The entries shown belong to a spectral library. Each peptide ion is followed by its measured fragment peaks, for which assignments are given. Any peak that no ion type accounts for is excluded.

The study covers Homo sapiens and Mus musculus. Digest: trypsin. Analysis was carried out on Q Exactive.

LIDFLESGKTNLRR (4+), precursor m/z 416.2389
530.794   999 "y9^2"
587.337   987 "y10^2"
466.273   693 "y8^2"
199.180   518 "a2"
120.080   400 "imm. F"
660.870   290 "y11^2"
718.382   272 "y12^2"
522.289   173 "y9-H2O^2+i"
521.790   166 "y9-H2O^2"
175.118   164 "y1"
422.757   106 "y7^2"
578.824   93 "y10-NH3^2"
440.916   82 "y11^3"
227.175   78 "b2"
Conf.: near certain

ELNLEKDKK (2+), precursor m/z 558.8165
129.102   999 "y1-H2O"
84.081   639 "imm. K-NH3"
86.097   546 "imm. L/I"
549.816   462 "precursor-H2O^2"
215.139   434 "a2"
147.113   432 "y1"
275.207   378 "y2"
874.493   250 "y7"
842.418   207 "b7"
130.086   172 "y1-NH3"
339.166   170 "b3-H2O"
102.055   159 "a1"
760.446   132 "y6"
243.133   125 "b2"
824.418   119 "b7-H2O"
200.139   117 "int(LN-CO)"
647.372   108 "y5"
228.135   100 "int(LN)"
84.045   100 "imm. E-H2O"
452.251   98 "b4-H2O"
257.198   93 "y2-H2O"
518.327   90 "y4"
429.237   90 "y7-NH3^2"
225.123   87 "b2-H2O"
Conf.: near certain